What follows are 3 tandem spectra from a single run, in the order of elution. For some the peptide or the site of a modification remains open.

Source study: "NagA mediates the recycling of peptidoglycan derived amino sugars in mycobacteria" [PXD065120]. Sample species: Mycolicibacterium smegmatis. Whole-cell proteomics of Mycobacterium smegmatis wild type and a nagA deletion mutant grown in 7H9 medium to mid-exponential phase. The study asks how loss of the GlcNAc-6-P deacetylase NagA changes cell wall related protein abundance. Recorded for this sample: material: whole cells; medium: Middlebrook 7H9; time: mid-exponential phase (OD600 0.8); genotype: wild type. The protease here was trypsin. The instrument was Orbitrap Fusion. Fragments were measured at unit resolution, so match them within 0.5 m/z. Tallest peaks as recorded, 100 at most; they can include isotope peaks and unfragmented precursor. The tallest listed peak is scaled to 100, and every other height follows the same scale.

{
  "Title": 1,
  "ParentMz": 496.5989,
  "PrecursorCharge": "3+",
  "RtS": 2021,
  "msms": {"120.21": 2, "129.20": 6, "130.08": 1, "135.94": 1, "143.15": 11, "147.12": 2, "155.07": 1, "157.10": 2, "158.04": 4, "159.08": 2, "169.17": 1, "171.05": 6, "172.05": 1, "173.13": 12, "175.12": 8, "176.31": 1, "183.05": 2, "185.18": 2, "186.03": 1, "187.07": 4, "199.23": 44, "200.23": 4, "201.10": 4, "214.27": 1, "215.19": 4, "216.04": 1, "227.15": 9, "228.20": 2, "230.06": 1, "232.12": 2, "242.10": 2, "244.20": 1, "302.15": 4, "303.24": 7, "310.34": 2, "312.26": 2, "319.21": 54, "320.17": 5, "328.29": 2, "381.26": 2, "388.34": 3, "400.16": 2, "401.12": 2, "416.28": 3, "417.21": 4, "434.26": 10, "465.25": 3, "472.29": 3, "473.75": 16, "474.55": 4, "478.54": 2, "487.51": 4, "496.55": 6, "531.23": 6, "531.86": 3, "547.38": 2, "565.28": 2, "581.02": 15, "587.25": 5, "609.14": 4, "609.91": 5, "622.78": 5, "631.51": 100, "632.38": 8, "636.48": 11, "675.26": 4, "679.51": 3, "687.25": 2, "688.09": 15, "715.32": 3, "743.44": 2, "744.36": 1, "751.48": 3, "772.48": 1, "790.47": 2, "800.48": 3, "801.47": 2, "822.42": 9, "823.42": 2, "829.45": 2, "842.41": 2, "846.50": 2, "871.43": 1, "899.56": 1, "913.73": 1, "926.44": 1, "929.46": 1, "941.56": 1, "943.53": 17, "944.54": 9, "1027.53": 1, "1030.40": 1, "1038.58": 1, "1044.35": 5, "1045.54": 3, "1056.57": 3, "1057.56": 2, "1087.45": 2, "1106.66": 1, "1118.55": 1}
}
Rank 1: IITVDRDQLN[+0.9840]SGR
Match confidence: 95%
Mass error: +0.6 ppm
Share of listed intensity explained: 53%
Backbone bonds with an ion: 11 of 12
Protein match: Long-chain-fatty-acid--AMP ligase FadD32 (fadD32, A0R618)
Protein's organism: Mycolicibacterium smegmatis
Matched peaks: 157.10 = y1-18, 175.12 = y1, 199.23 = a2, 227.15 = b2, 302.15 = y3-17, 319.21 = y3, 416.28 = y4-18, 417.21 = y4-17, 434.26 = y4, 473.75 = y8^2+, 531.23 = y9^2+, 547.38 = y5, 581.02 = y10^2+, 631.51 = y11^2+, 675.26 = y6, 688.09 = y12^2+, 790.47 = y7

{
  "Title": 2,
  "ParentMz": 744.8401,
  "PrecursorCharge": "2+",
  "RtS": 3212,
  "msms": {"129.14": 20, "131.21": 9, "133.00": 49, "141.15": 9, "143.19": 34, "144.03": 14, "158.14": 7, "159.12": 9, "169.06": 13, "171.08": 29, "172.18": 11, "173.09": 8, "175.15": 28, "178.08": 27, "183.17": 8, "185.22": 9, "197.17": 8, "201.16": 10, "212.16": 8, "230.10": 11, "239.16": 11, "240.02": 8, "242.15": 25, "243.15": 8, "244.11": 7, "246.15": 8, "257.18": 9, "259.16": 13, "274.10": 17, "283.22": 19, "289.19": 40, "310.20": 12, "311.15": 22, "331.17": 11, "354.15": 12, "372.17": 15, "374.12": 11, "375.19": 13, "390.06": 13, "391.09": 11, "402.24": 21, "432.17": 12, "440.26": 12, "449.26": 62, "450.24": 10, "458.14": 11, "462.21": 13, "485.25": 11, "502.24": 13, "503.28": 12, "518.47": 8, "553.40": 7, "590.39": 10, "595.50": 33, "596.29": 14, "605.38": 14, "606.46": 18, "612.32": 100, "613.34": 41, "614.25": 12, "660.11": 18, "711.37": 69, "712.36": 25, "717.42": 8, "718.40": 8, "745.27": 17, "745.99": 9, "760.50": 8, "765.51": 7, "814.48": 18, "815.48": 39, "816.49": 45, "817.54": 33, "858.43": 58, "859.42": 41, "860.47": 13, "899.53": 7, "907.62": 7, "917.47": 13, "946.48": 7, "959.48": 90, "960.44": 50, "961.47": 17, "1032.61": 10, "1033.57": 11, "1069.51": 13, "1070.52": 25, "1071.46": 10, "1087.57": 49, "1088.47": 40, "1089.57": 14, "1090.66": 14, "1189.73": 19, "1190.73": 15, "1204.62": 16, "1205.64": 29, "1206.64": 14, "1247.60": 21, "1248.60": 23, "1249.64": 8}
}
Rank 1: ADPDQWADSTLNR
Match confidence: 70%
Matched peaks: 158.14 = y1-17, 169.06 = b2-18, 175.15 = y1, 289.19 = y2, 402.24 = y3, 590.39 = y5, 899.53 = b8, 1069.51 = b10-18, 1070.52 = b10-17, 1071.46 = b10-17 isotope, 1087.57 = b10, 1088.47 = b10 isotope, 1205.64 = y10, 1206.64 = y10 isotope

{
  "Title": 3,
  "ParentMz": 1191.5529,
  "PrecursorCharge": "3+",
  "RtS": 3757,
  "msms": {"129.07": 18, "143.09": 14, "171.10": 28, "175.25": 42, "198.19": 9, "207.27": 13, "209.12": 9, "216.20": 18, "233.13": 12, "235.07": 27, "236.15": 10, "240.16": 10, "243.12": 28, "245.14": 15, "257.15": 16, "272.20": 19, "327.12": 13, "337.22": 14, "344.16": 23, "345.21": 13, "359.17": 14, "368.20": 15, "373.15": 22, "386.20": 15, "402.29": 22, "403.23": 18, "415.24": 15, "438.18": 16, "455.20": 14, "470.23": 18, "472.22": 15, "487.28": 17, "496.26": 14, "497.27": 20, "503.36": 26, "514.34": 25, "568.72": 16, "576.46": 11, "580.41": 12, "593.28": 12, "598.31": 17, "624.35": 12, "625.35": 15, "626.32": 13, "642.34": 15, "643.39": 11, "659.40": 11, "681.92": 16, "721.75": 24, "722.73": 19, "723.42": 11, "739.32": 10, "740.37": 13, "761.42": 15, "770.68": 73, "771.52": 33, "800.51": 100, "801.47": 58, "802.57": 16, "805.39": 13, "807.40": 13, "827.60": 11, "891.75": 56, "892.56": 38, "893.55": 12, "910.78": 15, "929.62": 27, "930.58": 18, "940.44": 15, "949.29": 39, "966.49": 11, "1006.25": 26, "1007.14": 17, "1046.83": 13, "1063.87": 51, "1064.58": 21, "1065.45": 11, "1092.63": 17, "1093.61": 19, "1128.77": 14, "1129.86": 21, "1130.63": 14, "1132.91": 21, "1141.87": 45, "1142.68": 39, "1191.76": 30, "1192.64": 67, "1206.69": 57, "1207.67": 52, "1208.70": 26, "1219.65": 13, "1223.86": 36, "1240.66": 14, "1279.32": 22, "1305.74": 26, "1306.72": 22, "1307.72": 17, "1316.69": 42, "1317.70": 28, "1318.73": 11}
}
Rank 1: VATNQQGGPM[+15.9949]QYGVDNN[+0.9840]GANPHVNYEPSITGGLR
Match confidence: 70%
Lower-ranked matches: VATNQQGGPM[+15.9949]QYGVDNNGAN[+0.9840]PHVNYEPSITGGLR (confidence 15%); VATNQQGGPM[+15.9949]QYGVDNNGANPHVN[+0.9840]YEPSITGGLR (confidence 10%)
Positional isomers that this scan does not fully resolve.
Protein match: catalase (MSMEI_6071, I7GAC8)
Protein's organism: Mycolicibacterium smegmatis
Matched peaks (best match): 171.10 = b2, 175.25 = y1, 272.20 = b3, 368.20 = b4-18, 386.20 = b4, 402.29 = y4, 496.26 = b5-18, 497.27 = b5-17, 503.36 = y5, 514.34 = b5, 624.35 = b6-18, 625.35 = b6-17, 642.34 = b6, 770.68 = y14^2+, 800.51 = y8, 801.47 = y8 isotope, 827.60 = y15^2+, 891.75 = y17^2+, 929.62 = y9, 930.58 = y9 isotope, 949.29 = y18^2+, 1006.25 = y19^2+, 1063.87 = y20^2+, 1092.63 = y10, 1141.87 = y22^2+, 1206.69 = y11, 1207.67 = y11 isotope, 1305.74 = y12, 1306.72 = y12 isotope